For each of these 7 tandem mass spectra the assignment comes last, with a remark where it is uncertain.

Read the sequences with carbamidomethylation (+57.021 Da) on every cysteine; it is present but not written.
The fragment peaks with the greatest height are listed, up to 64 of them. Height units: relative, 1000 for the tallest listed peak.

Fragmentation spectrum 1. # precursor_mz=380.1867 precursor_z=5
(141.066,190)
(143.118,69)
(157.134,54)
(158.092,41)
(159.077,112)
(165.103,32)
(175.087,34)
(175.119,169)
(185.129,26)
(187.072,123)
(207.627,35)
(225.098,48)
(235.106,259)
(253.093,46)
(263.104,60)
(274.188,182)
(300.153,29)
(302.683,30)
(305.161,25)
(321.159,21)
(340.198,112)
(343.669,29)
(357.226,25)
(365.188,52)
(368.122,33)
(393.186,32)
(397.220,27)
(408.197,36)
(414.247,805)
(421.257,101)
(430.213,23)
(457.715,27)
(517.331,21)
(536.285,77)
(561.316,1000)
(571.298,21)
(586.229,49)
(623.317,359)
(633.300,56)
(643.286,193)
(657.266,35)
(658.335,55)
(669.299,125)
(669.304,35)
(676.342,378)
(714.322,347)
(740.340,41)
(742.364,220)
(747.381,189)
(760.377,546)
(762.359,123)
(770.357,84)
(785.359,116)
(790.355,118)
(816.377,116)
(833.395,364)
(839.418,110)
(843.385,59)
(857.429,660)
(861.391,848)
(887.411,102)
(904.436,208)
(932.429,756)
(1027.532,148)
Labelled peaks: none made
Call: no reliable match

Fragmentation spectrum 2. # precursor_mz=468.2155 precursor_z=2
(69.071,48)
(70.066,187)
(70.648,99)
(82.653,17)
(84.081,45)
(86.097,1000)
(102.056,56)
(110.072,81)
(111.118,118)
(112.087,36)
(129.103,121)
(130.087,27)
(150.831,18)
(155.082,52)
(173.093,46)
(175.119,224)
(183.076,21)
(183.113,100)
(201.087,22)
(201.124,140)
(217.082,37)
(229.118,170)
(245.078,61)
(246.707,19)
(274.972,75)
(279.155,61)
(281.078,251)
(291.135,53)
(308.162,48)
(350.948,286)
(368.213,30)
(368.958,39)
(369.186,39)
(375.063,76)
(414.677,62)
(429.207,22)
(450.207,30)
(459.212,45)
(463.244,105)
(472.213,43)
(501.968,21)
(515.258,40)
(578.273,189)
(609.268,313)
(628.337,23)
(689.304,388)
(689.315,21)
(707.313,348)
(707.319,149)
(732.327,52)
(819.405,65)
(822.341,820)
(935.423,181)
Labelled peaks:
ion	m/z
immonium K-17	84.081
immonium L/I	86.097
immonium E	102.056
immonium R-17	112.087
y1	175.119
a2	201.124
int. DE-28	217.082
b2	229.118
int. DE	245.078
precursor-18^2	459.212
y3	463.244
y4	578.273
y5-18	689.304
y5	707.313
y6	822.341
precursor	935.423
Call: LDEDCKR (0.90)
Modifications: only the fixed ones
Calculated monoisotopic mass: 934.4178 Da
Backbone bonds with an ion: 5 of 6
Source protein: Histidine--tRNA ligase (hisS, A0AB37VKT9)

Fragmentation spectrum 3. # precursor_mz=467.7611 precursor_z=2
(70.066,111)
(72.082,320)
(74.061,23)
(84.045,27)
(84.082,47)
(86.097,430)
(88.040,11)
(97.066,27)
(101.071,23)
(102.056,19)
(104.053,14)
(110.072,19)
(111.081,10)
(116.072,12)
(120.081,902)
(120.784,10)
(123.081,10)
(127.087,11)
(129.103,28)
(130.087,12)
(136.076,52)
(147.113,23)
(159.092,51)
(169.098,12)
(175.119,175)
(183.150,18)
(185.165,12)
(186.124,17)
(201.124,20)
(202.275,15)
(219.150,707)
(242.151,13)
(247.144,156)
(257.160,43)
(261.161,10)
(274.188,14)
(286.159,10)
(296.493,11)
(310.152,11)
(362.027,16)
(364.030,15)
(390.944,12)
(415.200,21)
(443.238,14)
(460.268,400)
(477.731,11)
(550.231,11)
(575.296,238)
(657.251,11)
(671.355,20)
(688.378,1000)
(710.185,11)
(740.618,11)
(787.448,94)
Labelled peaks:
ion	m/z
immonium V	72.082
immonium L/I	86.097
immonium D	88.040
immonium F	120.081
immonium W	159.092
y1	175.119
a2	219.150
b2	247.144
y2-17	257.160
y2	274.188
int. WV	286.159
int. LDW	415.200
y3-17	443.238
y3	460.268
y4	575.296
y5-17	671.355
y5	688.378
y6	787.448
Call: FVLDWVR (0.95)
Modifications: none
Calculated monoisotopic mass: 933.5072 Da
Backbone bonds with an ion: 6 of 6
Source protein: Chromosomal replication initiator protein DnaA (dnaA, A0A3R9ANH0)

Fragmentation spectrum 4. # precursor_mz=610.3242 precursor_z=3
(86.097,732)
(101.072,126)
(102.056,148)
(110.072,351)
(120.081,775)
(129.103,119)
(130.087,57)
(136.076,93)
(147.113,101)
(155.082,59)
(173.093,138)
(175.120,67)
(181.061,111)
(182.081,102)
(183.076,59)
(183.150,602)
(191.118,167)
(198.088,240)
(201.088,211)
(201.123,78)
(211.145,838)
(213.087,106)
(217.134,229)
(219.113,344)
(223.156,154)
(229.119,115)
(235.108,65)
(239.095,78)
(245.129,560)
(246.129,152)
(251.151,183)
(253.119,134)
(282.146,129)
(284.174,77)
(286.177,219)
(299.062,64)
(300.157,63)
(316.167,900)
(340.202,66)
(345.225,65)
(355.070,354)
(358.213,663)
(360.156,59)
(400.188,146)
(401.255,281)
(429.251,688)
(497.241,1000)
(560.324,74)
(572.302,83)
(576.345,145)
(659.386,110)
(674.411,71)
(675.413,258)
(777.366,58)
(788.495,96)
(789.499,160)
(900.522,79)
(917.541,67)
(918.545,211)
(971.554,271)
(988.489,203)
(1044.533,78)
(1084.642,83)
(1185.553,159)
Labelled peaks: none made
Call: unassigned

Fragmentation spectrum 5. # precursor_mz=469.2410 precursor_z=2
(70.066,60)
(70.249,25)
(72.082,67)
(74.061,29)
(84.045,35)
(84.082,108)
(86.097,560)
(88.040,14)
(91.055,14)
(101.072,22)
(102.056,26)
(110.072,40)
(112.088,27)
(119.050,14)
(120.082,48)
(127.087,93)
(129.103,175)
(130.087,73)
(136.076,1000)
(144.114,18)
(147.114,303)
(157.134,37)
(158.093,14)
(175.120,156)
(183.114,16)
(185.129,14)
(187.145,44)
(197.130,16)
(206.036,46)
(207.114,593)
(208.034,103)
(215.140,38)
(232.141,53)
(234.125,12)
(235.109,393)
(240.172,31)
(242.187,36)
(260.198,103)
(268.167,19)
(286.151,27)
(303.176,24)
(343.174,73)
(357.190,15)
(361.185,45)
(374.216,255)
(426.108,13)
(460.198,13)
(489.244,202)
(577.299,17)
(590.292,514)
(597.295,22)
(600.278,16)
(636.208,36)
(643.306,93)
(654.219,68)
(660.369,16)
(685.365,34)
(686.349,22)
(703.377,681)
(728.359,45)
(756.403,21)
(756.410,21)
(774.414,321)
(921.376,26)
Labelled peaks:
ion	m/z
immonium T	74.061
immonium Q-17	84.045
immonium L/I	86.097
immonium D	88.040
immonium Q	101.072
immonium R-17	112.088
immonium Y	136.076
int. AL-28	157.134
y1-17	158.093
y1	175.120
int. AL	185.129
int. LT-28	187.145
int. LT-18	197.130
a2	207.114
int. LT	215.140
b2	235.109
y2-17	286.151
y2	303.176
y3-17	357.190
y3	374.216
y4	489.244
y5	590.292
y6-18	685.365
y6-17	686.349
y6	703.377
y7-18	756.403
y7	774.414
Call: YALTDAQR (0.99)
Modifications: none
Calculated monoisotopic mass: 936.4665 Da
Backbone bonds with an ion: 7 of 7
Source protein: NADPH:quinone reductase (HWQ14_03285, A0A7H8UAI7)

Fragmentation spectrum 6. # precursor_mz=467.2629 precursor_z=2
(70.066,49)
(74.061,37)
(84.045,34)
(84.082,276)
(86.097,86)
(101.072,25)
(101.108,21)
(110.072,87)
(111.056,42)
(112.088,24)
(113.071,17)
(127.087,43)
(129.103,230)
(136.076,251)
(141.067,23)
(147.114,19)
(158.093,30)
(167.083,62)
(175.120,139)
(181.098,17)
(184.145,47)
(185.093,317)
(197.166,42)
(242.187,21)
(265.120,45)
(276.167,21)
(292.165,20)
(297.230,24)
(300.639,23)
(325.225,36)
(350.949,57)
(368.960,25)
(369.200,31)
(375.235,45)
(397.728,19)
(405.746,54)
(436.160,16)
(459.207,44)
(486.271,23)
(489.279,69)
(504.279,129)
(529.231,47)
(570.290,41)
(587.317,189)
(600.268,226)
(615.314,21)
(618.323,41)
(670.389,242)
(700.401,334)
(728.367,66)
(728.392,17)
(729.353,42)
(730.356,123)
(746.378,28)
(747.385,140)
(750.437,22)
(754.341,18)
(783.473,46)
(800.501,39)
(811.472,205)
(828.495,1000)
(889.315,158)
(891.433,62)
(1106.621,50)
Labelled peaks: none made
Call: none found

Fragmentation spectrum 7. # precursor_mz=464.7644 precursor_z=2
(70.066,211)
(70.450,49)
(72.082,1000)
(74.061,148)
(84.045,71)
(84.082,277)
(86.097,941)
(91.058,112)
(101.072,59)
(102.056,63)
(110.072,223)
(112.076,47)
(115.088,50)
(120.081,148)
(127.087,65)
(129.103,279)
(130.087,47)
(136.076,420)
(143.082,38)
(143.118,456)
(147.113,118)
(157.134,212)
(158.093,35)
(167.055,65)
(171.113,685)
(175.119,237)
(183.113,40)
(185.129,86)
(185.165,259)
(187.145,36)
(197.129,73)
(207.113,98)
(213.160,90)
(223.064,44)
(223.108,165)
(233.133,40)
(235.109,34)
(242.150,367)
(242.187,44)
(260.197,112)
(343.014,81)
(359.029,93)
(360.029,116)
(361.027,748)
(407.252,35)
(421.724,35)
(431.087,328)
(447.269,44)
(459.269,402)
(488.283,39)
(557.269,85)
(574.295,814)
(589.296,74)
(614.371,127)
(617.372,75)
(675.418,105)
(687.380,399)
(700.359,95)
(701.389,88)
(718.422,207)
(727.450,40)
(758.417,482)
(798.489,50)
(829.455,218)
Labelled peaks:
ion	m/z
immonium P	70.066
immonium V	72.082
immonium T	74.061
immonium L/I	86.097
int. AA-28	115.088
int. AA	143.082
a2	143.118
int. AL-28	157.134
y1-17	158.093
b2	171.113
y1	175.119
int. AL	185.129
b3	242.150
y5-17	557.269
y5	574.295
y6	687.380
y7	758.417
y8	829.455
Call: VAALTNPSR (0.50) or VAATLNPSR (0.25)
The order of two neighbouring residues is in doubt.

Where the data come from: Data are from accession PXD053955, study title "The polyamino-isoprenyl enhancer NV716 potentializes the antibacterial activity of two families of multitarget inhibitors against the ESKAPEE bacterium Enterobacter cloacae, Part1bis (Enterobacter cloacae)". The biological source of the sample is Enterobacter cloacae. Enzymatic digestion was performed using trypsin. The peptides were measured on Q Exactive Plus. Peaks come from MaxQuant's processed lists, in which most multiply charged fragments are given as 1+.